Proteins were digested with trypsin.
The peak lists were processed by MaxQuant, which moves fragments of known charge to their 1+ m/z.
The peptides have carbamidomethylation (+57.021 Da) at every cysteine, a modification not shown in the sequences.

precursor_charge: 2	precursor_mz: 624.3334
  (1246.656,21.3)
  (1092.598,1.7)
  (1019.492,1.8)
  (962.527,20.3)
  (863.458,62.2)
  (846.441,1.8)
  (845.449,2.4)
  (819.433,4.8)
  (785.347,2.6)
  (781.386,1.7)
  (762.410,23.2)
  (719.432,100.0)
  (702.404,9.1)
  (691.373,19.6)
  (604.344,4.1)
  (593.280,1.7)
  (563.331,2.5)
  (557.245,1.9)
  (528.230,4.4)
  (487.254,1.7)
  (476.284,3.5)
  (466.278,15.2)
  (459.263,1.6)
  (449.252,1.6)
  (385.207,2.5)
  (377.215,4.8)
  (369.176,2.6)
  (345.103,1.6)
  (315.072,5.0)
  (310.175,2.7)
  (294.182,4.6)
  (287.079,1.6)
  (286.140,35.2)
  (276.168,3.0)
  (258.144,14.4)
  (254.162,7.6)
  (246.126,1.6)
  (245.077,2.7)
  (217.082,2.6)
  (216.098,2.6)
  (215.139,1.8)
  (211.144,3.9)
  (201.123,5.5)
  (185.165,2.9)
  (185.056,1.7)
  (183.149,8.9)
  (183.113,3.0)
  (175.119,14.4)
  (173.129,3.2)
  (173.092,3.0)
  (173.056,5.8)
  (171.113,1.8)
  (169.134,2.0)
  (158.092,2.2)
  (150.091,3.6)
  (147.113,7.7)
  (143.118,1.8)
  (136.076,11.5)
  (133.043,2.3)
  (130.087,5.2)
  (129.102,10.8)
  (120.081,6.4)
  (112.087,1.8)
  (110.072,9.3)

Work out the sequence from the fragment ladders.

The neutral mass is 1246.652 Da for the 2+ precursor at m/z 624.3334.

y series, read from the C-terminus, starting from water plus a proton (19.018):
y1 175.119: +156.101 = R
y2 276.168: +101.049 = T
y3 377.215: +101.047 = T
y4 476.284: +99.069 = V
y5 604.344: +128.060 = Q
y6 691.373: +87.029 = S
y7 762.410: +71.037 = A
y8 863.458: +101.048 = T
y9 962.527: +99.069 = V
Remainder from the last y ion to MH+: 285.13 = possibly E + R, or V + W

We read the b series from the N-terminus, starting from a proton (1.007):
b2 173.056: +172.049 = possibly D + G
b3 286.140: +113.084 = L/I
b4 385.207: +99.067 = V

So far the sequence reads <gap 172.049>LVTASQVTTR, with masses in place of the unread parts. L is written for L/I.

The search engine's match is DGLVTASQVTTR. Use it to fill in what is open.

172.049 Da is DG, whose residues add up to 172.048.
Whole peptide: calculated 1246.652 Da, measured 1246.652.

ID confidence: 99%
Fragment ions: 175.12 y(1); 276.17 y(2); 377.22 y(3); 476.28 y(4); 604.34 y(5); 691.37 y(6); 762.41 y(7); 863.46 y(8); 962.53 y(9); 173.06 b(2); 286.14 b(3); 385.21 b(4); 158.09 y(1)-NH3; 845.45 y(8)-H2O; 258.14 a(3); 143.12 internal GL-CO; 171.11 internal GL; 173.09 internal TA; 173.13 internal VT-CO; 183.11 internal VT-H2O; 201.12 internal VT; 216.10 internal SQ; 112.09 R-NH3 immonium